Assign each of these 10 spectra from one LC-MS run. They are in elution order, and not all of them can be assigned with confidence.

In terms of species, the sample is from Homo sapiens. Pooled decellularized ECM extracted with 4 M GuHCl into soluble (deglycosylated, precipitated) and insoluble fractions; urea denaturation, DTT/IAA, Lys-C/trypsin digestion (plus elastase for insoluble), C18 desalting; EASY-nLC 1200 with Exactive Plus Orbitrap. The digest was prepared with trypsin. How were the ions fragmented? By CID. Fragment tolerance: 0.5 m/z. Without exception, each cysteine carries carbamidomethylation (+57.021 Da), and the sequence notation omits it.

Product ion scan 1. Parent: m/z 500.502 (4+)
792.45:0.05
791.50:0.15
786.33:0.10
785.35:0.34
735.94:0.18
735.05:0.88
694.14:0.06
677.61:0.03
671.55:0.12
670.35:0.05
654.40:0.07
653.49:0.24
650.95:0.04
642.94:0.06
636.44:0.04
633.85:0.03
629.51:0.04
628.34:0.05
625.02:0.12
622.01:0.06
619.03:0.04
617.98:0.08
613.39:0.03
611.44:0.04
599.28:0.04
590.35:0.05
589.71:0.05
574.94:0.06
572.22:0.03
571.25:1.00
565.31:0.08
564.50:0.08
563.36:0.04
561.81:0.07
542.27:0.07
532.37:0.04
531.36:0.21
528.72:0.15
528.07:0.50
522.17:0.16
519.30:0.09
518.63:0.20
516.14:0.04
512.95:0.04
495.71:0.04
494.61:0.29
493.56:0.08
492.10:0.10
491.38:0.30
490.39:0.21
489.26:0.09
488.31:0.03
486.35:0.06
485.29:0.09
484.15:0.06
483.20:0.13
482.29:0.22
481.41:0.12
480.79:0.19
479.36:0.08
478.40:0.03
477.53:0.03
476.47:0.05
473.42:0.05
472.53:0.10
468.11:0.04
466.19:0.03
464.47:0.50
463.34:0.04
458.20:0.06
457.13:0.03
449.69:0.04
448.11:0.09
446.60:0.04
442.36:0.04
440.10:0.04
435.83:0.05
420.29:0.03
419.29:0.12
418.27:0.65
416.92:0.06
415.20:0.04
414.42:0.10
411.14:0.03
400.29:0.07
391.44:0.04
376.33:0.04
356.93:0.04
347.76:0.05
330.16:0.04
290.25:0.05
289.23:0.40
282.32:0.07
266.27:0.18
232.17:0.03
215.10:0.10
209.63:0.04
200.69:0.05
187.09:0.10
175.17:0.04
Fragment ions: no assignments
Peptide call: unassigned

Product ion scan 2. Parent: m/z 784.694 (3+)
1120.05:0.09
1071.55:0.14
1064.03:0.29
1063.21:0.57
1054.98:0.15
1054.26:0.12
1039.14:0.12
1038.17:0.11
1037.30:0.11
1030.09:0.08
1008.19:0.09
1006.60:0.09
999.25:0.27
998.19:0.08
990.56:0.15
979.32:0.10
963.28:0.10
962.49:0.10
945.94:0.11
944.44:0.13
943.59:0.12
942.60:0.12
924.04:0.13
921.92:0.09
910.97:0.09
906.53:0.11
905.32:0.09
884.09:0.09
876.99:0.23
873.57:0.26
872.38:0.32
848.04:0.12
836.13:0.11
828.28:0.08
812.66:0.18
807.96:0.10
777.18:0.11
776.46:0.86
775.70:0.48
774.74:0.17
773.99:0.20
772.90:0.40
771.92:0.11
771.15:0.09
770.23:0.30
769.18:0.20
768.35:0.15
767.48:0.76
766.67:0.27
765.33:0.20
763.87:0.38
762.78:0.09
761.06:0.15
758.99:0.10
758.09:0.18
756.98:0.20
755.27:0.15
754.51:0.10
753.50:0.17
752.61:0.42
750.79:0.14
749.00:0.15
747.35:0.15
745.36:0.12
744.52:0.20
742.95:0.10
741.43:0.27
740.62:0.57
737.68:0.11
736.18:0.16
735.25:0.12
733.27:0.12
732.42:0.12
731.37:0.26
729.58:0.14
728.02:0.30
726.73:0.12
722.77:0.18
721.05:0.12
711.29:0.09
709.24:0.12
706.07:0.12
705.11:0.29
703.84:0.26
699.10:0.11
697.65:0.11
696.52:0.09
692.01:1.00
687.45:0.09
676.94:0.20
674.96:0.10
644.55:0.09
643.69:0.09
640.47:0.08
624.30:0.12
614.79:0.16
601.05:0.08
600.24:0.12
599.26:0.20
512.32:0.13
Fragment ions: 599.26 -> y5; 872.38 -> y8 +SGQ[+0.9840]; 643.69 -> y12^2+; 687.45 -> y13^2+ +S; 848.04 -> y16^2+ +AHL; 905.32 -> y17^2+ +D; 1063.21 -> y20^2+ +EGE; 740.62 -> b14^2+; 876.99 -> b17^2+ +SGQ[+0.9840]
Peptide call: LLEGEDAHLSSQQASGQ[+0.9840]SYSSR selected as M+1 (probable, 85%)

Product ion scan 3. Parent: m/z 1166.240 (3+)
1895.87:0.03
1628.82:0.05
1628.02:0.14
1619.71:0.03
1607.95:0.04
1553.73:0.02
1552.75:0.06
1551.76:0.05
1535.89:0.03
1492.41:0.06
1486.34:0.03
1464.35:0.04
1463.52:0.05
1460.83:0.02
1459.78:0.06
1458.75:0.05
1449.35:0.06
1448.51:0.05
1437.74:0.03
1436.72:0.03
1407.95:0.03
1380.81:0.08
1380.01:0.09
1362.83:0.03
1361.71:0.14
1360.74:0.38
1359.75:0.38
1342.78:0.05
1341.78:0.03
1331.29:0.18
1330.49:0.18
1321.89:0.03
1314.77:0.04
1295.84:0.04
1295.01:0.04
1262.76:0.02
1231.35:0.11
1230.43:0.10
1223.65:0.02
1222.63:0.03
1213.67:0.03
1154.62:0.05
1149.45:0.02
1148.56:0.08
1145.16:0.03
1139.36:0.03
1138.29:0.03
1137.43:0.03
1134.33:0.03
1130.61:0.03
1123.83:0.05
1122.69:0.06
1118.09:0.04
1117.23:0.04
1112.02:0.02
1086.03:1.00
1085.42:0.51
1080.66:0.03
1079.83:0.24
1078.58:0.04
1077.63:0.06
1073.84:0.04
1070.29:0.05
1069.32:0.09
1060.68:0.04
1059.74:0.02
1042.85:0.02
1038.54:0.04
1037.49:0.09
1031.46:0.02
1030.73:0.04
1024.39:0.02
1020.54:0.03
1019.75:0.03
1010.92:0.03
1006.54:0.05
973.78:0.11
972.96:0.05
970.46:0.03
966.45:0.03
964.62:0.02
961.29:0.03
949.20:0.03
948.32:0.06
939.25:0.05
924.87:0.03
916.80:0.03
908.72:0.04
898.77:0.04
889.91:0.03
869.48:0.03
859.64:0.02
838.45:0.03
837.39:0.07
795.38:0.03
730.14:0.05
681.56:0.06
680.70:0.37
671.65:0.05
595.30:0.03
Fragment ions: 869.48 -> y7; 1006.54 -> y8 +H; 1077.63 -> y9 +A; 1262.76 -> y11 +GQ; 1359.75 -> y12 +P; 680.70 -> y12^2+; 1458.75 -> y13 +V; 1030.73 -> y18^2+; 1230.43 -> y22^2+; 1330.49 -> y24^2+ +AE; 1380.01 -> y25^2+ +V; 1492.41 -> y27^2+ +SH; 1628.02 -> y30^2+ +PSS; 1085.42 -> y30^3+; 837.39 -> b8; 1037.49 -> b10 +AE; 1552.75 -> b15; 1069.32 -> b20^2+; 1314.77 -> b25^2+; 1079.83 -> y30-H2O^3+; 838.45 -> b8 isotope; 1038.54 -> b10 isotope; 1078.58 -> y9 isotope; 1360.74 -> y12 isotope; 1553.73 -> b15 isotope
Peptide call: IEPSSSHVAEGQ[+0.9840]TLDLNCVVPGQAHAQVTWHK (possible, 45%); else IEPSSSHVAEGQTLDLN[+0.9840]CVVPGQAHAQVTWHK (unlikely, 30%)
Positional isomers that this scan does not fully resolve.

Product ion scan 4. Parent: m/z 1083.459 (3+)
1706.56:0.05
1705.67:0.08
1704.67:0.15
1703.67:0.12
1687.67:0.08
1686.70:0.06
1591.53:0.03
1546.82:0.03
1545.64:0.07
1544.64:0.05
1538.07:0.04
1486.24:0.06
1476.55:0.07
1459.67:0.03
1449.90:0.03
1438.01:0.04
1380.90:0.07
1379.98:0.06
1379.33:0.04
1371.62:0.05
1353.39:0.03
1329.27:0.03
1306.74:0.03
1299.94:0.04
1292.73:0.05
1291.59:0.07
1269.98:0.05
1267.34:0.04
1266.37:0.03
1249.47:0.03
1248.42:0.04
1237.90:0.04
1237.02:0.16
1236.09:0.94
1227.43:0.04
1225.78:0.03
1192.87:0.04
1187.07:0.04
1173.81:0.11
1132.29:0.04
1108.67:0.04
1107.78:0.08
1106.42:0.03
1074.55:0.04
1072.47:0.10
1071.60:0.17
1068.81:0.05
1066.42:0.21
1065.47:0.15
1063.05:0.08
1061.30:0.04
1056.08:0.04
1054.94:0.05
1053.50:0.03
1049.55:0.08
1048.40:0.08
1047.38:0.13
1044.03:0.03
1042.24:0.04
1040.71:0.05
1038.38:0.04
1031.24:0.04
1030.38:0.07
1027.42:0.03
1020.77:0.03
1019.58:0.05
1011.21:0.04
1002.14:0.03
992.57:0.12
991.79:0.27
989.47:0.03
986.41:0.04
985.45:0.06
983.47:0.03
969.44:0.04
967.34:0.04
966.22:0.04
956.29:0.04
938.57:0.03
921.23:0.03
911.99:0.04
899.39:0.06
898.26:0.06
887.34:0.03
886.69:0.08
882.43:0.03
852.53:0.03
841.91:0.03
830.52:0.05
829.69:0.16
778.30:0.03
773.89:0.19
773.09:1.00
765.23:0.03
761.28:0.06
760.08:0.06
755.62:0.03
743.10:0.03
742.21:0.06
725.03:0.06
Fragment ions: 985.45 -> y8; 1544.64 -> y13; 773.09 -> y13^2+; 829.69 -> y14^2+ +I; 991.79 -> y17^2+ +PLN[+0.9840]; 1236.09 -> y21^2+; 778.30 -> b7; 1106.42 -> b10 +PCA; 1266.37 -> b11 +C; 1476.55 -> b13 +PL; 1591.53 -> b14 +N[+0.9840]; 1704.67 -> b15 +I; 986.41 -> y8 isotope; 1705.67 -> b15 isotope
Peptide call: GTSEDCQPCACPLN[+0.9840]IPSNNFSPTCHLDR (probable, 85%); else GTSEDCQPCACPLNIPSNN[+0.9840]FSPTCHLDR (unlikely, 5%)
Positional isomers that this scan does not fully resolve.

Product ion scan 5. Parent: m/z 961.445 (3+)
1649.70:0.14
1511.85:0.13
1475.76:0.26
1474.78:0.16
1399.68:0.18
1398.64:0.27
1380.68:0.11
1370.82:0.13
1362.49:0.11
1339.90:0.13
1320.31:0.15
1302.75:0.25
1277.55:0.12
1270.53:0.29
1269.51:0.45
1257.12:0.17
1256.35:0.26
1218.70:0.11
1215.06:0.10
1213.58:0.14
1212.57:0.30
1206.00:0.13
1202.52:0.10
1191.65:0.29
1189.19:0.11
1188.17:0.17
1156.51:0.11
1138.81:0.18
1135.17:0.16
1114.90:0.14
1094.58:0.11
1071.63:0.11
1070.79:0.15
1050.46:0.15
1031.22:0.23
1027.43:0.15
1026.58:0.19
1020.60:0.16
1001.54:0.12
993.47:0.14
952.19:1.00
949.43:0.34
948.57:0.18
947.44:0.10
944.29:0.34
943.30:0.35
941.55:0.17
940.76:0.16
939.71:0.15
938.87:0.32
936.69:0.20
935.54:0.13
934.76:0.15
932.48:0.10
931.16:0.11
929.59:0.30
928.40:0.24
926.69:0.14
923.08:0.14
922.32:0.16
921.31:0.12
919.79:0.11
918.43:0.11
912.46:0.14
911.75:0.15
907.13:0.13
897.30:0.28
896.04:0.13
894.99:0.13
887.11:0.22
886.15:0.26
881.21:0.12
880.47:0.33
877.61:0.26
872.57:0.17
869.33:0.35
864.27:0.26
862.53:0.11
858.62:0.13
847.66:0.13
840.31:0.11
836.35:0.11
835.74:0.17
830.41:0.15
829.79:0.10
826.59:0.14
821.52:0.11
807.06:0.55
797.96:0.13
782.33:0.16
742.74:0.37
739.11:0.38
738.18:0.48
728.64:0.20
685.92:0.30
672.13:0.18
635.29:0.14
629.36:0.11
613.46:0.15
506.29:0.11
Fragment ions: 506.29 -> y6; 782.33 -> y8 +FE; 897.30 -> y9 +D; 1026.58 -> y10 +E; 1212.57 -> y12 +GQ[+0.9840]; 1269.51 -> y13 +G; 1398.64 -> y14 +E; 1511.85 -> y15 +L; 938.87 -> y18^2+ +HNL; 1070.79 -> y20^2+ +TY; 1135.17 -> y21^2+ +E; 1191.65 -> y22^2+ +I; 1256.35 -> y23^2+ +E; 1320.31 -> y24^2+ +K; 613.46 -> b5; 629.36 -> b10^2+; 1370.82 -> b11 +L; 685.92 -> b11^2+; 742.74 -> b12^2+ +L; 807.06 -> b13^2+ +E; 835.74 -> b14^2+ +G; 864.27 -> b15^2+ +G; 1050.46 -> b18^2+ +Q[+0.9840]ED; 1339.90 -> b24^2+; 929.59 -> y18-H2O^2+; 635.29 -> y7 or y13^2+; 880.47 -> y24^3+ or y9-NH3; 1027.43 -> y10 isotope; 1213.58 -> y12 isotope; 1270.53 -> y13 isotope; 1399.68 -> y14 isotope
Peptide call: LEKEIETYHNLLEGGQ[+0.9840]EDFESSGAGK selected as M+1 (possible, 40%); else LEKEIETYHN[+0.9840]LLEGGQ[+0.9840]EDFESSGAGK (unlikely, 10%)
Deamidation and a 13C precursor both add about 1 Da.

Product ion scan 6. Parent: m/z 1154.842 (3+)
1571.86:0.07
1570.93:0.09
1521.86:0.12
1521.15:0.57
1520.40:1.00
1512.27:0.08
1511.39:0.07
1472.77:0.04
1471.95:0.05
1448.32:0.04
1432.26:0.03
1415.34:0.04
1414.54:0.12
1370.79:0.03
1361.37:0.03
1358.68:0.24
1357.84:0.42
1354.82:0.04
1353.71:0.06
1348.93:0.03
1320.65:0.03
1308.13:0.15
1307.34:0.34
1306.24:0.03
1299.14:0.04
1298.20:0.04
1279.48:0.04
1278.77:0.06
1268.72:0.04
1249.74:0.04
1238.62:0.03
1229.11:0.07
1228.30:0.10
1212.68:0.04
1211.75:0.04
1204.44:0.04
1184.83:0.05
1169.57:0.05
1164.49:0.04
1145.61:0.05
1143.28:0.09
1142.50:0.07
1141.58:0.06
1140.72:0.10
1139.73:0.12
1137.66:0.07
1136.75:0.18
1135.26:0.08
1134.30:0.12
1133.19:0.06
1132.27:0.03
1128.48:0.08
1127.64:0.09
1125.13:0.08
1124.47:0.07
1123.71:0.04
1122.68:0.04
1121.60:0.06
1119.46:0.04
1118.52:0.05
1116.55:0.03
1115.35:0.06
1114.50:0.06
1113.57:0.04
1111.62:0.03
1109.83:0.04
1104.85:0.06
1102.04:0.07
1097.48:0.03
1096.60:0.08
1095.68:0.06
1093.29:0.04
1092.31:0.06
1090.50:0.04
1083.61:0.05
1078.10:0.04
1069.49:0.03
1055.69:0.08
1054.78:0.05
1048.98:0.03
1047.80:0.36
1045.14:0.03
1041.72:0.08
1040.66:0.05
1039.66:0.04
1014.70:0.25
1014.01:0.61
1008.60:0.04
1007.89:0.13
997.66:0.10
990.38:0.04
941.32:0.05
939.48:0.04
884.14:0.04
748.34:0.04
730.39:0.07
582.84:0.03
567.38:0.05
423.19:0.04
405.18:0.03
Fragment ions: 567.38 -> y4; 939.48 -> y7 +PCN[+0.9840]; 1164.49 -> y9 +PK; 997.66 -> y16^2+; 1228.30 -> y20^2+; 1307.34 -> y22^2+ +GT; 1357.84 -> y23^2+ +T; 1414.54 -> y24^2+ +I; 1520.40 -> y26^2+ +PD; 1014.01 -> y26^3+; 1570.93 -> y27^2+ +T; 1047.80 -> y27^3+; 423.19 -> b4; 748.34 -> b7 +PDI; 1353.71 -> b13; 1521.86 -> b27^2+; 405.18 -> b4-H2O; 1354.82 -> b13 isotope
Peptide call: TGYTPDITGTSCVDLNECNQAPKPCN[+0.9840]FICK selected as M+1 (unlikely, 25%); else TGYTPDITGTSCVDLN[+0.9840]ECNQAPKPCN[+0.9840]FICK (unlikely, 25%); else TGYTPDITGTSCVDLNECN[+0.9840]QAPKPCN[+0.9840]FICK (unlikely, 15%); else TGYTPDITGTSCVDLNECNQ[+0.9840]APKPCN[+0.9840]FICK (unlikely, 15%)

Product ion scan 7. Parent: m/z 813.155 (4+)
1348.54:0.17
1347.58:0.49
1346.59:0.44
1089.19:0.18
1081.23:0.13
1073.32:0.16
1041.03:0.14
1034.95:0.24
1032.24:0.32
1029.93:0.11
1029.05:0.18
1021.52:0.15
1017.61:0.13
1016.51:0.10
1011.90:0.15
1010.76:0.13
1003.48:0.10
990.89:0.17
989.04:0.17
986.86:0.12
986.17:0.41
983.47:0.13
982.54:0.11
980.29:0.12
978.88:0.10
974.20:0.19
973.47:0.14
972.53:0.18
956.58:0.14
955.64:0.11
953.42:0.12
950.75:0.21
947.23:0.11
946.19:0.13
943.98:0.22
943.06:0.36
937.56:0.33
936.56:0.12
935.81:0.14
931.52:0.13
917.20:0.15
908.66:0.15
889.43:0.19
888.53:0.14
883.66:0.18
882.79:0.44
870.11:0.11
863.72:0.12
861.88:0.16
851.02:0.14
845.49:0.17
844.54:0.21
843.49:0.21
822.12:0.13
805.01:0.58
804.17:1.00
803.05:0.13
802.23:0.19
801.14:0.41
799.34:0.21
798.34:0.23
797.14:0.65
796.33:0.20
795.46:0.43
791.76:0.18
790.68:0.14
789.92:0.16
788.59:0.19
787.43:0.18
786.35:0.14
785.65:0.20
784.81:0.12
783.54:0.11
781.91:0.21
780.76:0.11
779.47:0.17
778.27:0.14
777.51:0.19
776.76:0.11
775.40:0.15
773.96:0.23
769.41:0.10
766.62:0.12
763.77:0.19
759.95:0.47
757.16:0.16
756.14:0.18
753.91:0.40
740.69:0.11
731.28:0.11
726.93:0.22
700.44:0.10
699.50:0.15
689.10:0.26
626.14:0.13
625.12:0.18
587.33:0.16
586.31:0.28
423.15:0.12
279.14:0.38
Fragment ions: 423.15 -> y3 +EFK; 586.31 -> y4 +Y; 699.50 -> y5 +L; 786.35 -> y6 +S; 843.49 -> y7 +G; 972.53 -> y8 +E; 1073.32 -> y9 +T; 789.92 -> b14^2+; 1032.24 -> b19^2+; 1089.19 -> b20^2+ +L; 986.17 -> b27^3+; 769.41 -> y6-NH3; 1346.59 -> b12-H2O; 1347.58 -> b12-NH3; 973.47 -> y8 isotope; 1348.54 -> b12-NH3 isotope
Peptide call: N[+0.9840]WHEVNSSPSKPTILTVDGLTEGSLYEFK (possible, 55%); else NWHEVN[+0.9840]SSPSKPTILTVDGLTEGSLYEFK (unlikely, 15%); else NWHEVNSSPSKPTILTVDGLTEGSLYEFK selected as M+1 (unlikely, 15%)

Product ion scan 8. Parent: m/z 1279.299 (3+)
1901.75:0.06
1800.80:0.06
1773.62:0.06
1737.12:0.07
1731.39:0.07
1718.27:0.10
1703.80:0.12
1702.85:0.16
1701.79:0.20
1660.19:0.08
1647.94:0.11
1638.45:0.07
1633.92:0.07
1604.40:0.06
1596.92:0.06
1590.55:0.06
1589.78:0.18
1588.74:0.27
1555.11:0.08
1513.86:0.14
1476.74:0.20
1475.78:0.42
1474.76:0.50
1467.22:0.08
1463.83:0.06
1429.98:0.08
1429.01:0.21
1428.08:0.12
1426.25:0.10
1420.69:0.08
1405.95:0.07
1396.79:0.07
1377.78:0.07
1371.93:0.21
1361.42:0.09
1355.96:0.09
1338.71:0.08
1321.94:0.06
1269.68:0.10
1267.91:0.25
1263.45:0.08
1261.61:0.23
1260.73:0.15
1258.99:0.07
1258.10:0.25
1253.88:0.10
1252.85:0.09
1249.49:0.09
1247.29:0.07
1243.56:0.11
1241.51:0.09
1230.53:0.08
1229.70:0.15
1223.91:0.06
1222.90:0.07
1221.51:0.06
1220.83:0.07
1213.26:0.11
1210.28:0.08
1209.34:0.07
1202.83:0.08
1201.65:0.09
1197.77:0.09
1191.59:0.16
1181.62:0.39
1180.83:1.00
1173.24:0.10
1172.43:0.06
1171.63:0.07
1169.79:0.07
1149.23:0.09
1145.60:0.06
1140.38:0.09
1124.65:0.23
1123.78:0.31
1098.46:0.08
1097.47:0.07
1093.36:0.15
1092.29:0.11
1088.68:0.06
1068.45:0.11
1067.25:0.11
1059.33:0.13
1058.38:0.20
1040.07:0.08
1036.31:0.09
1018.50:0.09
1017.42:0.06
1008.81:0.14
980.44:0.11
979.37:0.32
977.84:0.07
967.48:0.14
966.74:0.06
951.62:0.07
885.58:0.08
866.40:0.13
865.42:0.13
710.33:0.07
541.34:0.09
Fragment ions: 710.33 -> y6; 979.37 -> y9 +PTA; 1191.59 -> y11 +VL; 1377.78 -> y13 +GE; 1474.76 -> y14 +P; 1588.74 -> y15 +N; 1701.79 -> y16 +L; 1800.80 -> y17 +V; 951.62 -> y18^2+ +T; 1647.94 -> y30^2+; 1241.51 -> y34^3+; 541.34 -> b5; 1145.60 -> b11; 1260.73 -> b12 +N[+0.9840]; 967.48 -> b17^2+; 1123.78 -> b20^2+ +TVL; 1180.83 -> b21^2+ +N; 1229.70 -> b22^2+ +P; 1258.10 -> b23^2+ +G; 1429.01 -> b26^2+ +EVL; 1737.12 -> b32^2+; 865.42 -> y8-NH3; 1243.56 -> b12-NH3; 980.44 -> y9 isotope; 1475.78 -> y14 isotope; 1589.78 -> y15 isotope; 1702.85 -> y16 isotope
Peptide call: LGTIRPSSSVM[+15.9949]N[+0.9840]MHEIYTVLNPGEVLPTAFEASEK selected as M+1 (possible, 40%); else LGTIRPSSSVM[+15.9949]NMHEIYTVLN[+0.9840]PGEVLPTAFEASEK selected as M+1 (possible, 40%)

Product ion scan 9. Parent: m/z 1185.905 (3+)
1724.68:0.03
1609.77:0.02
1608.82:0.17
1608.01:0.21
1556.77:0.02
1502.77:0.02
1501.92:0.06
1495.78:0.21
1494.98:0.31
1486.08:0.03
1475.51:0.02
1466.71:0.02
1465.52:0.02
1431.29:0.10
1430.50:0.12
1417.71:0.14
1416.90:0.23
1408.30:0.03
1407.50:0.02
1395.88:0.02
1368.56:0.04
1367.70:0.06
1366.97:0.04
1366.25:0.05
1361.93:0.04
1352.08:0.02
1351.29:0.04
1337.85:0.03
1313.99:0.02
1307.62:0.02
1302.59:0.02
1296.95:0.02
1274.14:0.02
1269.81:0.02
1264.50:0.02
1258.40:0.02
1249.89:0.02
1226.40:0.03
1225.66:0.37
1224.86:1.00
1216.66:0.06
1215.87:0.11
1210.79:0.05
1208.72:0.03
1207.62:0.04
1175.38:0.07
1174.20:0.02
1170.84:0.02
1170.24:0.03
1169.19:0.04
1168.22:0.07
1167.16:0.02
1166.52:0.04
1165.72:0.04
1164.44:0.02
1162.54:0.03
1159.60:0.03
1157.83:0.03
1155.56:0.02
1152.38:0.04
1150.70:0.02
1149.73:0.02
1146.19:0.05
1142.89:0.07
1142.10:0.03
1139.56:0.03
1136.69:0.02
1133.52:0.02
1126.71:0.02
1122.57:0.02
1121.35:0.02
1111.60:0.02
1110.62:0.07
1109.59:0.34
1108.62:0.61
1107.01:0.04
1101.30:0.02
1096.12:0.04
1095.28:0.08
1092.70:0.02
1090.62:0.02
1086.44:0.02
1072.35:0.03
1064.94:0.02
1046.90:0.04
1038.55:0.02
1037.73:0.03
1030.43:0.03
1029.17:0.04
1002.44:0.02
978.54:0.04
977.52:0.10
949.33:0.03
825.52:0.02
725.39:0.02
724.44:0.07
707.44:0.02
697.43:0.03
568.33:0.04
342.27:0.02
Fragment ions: 568.33 -> y5; 697.43 -> y6 +E; 825.52 -> y7 +Q; 1108.62 -> y10 +PGE; 1207.62 -> y11 +V; 1367.70 -> y12 +C; 1146.19 -> y20^2+; 1416.90 -> y25^2+; 1501.92 -> y27^2+ +GI; 724.44 -> b8; 1095.28 -> b21^2+; 1224.86 -> b23^2+ +CV; 1366.25 -> b26^2+ +PGE; 1430.50 -> b27^2+ +Q; 1494.98 -> b28^2+ +E; 1608.01 -> b30^2+ +PE; 1090.62 -> y10-H2O; 1215.87 -> b23-H2O^2+; 725.39 -> b8 isotope; 1109.59 -> y10 isotope; 1208.72 -> y11 isotope; 1368.56 -> y12 isotope
Peptide call: VVAQGVGIPEDSIFTM[+15.9949]ADRGECVPGEQEPEPIL (probable, 85%)

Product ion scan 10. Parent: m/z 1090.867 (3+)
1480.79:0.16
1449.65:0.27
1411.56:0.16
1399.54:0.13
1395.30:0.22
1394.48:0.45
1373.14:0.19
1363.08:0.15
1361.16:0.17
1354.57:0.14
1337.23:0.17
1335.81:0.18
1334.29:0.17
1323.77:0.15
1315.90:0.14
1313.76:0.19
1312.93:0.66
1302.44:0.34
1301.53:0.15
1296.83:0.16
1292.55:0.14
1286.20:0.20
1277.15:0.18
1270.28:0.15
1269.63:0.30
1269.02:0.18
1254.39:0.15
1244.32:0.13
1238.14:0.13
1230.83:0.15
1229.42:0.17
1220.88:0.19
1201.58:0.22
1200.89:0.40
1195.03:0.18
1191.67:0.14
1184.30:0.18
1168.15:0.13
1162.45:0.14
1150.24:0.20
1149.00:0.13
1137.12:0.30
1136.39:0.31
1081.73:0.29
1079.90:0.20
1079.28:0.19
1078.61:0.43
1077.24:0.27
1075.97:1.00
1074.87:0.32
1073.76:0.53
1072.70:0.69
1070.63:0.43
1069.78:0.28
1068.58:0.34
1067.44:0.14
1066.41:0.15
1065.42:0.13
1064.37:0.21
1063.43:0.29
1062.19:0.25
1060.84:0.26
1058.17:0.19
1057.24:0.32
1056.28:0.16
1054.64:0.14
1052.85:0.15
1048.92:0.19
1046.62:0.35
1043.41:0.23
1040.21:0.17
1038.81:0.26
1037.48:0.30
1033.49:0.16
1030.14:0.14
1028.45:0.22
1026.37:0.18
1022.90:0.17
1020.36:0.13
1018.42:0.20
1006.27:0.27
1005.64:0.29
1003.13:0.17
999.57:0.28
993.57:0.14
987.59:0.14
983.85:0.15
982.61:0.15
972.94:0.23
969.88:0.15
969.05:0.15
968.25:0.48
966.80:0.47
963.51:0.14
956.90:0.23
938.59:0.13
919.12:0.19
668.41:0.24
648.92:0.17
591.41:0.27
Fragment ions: 668.41 -> y6; 1296.83 -> y11; 1411.56 -> y12 +D; 919.12 -> y16^2+; 1057.24 -> y18^2+ +FE; 1136.39 -> y20^2+ +GT; 1200.89 -> y21^2+ +E; 1269.02 -> y22^2+ +H; 1312.93 -> y23^2+ +S; 1394.48 -> y24^2+ +Y; 999.57 -> b9; 987.59 -> b18^2+; 1244.32 -> b22^2+; 1301.53 -> b23^2+ +D
Peptide call: VGVVQYSHEGTFEAIQLDDERIDSLSSFK selected as M+1 (likely, 75%); else VGVVQYSHEGTFEAIQ[+0.9840]LDDERIDSLSSFK (unlikely, 10%)
Deamidation and a 13C precursor both add about 1 Da.